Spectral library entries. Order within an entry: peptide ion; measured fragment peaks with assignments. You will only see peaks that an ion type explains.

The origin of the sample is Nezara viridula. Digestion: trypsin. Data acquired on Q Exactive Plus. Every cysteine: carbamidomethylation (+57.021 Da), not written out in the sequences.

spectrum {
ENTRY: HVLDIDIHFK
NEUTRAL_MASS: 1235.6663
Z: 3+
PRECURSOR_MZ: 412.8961
1. 86.10 100.0 <immonium L/I>
2. 88.04 14.7 <immonium D>
3. 110.07 63.7 <immonium H>
4. 120.08 6.7 <immonium F>
5. 129.10 13.5 <y1-H2O>
6. 130.09 4.7 <y1-NH3>
7. 147.11 6.9 <y1>
8. 201.12 7.8 <int LD-CO>
9. 209.14 32.8 <a2>
10. 216.12 5.9 <y3 2+>
11. 229.12 4.9 <int LD>
12. 237.13 39.0 <b2>
13. 251.15 7.7 <int IH>
14. 257.14 4.9 <int HF-CO>
15. 272.67 13.9 <y4 2+>
16. 276.17 4.3 <y2-H2O>
17. 285.13 16.1 <int HF>
18. 294.18 15.1 <y2>
19. 328.19 1.4 <int VLD>
20. 330.18 4.2 <y5 2+>
21. 332.21 9.1 <b3-H2O>
22. 350.22 9.7 <b3>
23. 366.18 12.8 <int DIH>
24. 386.72 3.1 <y6 2+>
25. 398.22 4.6 <int IHF>
26. 431.24 27.0 <y3>
27. 465.25 53.8 <b4>
28. 513.25 4.1 <int DIHF>
29. 544.32 11.9 <y4>
30. 550.33 2.5 <a5>
31. 578.33 8.2 <b5>
32. 659.35 25.1 <y5>
33. 693.36 16.4 <b6>
34. 772.43 3.0 <y6>
35. 806.44 2.5 <b7>
36. 887.46 6.4 <y7>
}
Match confidence: high, 99%

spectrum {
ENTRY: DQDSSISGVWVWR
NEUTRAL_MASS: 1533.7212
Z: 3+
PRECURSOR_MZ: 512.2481
1. 159.09 38.3 <immonium W>
2. 173.13 7.4 <int SI-CO>
3. 175.12 19.2 <y1>
4. 201.12 3.3 <int SI>
5. 227.07 10.1 <b2-NH3>
6. 244.09 26.8 <b2>
7. 258.16 3.7 <int VW-CO>
8. 286.15 3.6 <int VW>
9. 315.16 10.1 <y4-NH3 2+>
10. 323.68 8.5 <y4 2+>
11. 344.17 10.6 <y2-NH3>
12. 359.12 12.0 <b3>
13. 361.20 29.2 <y2>
14. 446.15 3.5 <b4>
15. 460.27 50.8 <y3>
16. 515.17 15.8 <b5-H2O>
17. 533.18 7.6 <b5>
18. 628.26 6.7 <b6-H2O>
19. 646.35 100.0 <y4>
20. 745.41 8.7 <y5>
21. 772.30 3.8 <b8-H2O>
22. 790.32 6.0 <b8>
23. 802.44 17.0 <y6>
24. 889.47 23.2 <y7>
}
Match confidence: high, 99%

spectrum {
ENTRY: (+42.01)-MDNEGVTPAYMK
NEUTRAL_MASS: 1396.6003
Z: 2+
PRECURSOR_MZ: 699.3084
1. 104.05 25.4 <immonium M>
2. 129.10 34.6 <y1-H2O>
3. 130.09 13.2 <y1-NH3>
4. 136.08 38.3 <immonium Y>
5. 146.06 37.8 <a1>
6. 147.11 26.0 <y1>
7. 157.10 14.8 <int GV>
8. 174.06 50.5 <b1>
9. 201.12 10.7 <int VT>
10. 226.08 5.9 <int NE-H2O>
11. 230.08 41.9 <int DN>
12. 244.09 16.2 <int NE>
13. 270.14 6.1 <int TPA>
14. 278.15 29.5 <y2>
15. 289.08 15.3 <b2>
16. 332.16 18.1 <int PAY>
17. 359.12 23.6 <int DNE>
18. 403.13 14.8 <b3>
19. 416.14 10.6 <int DNEG>
20. 441.22 26.6 <y3>
21. 463.20 12.7 <int PAYM>
22. 532.17 30.5 <b4>
23. 572.16 15.4 <b5-NH3>
24. 589.19 16.7 <b5>
25. 604.27 6.5 <y11-NH3 2+>
26. 609.31 100.0 <y5>
27. 692.35 5.7 <y6-H2O>
28. 710.35 91.5 <y6>
29. 809.42 18.8 <y7>
30. 866.44 93.9 <y8>
31. 995.48 14.5 <y9>
}
Match confidence: high, 99%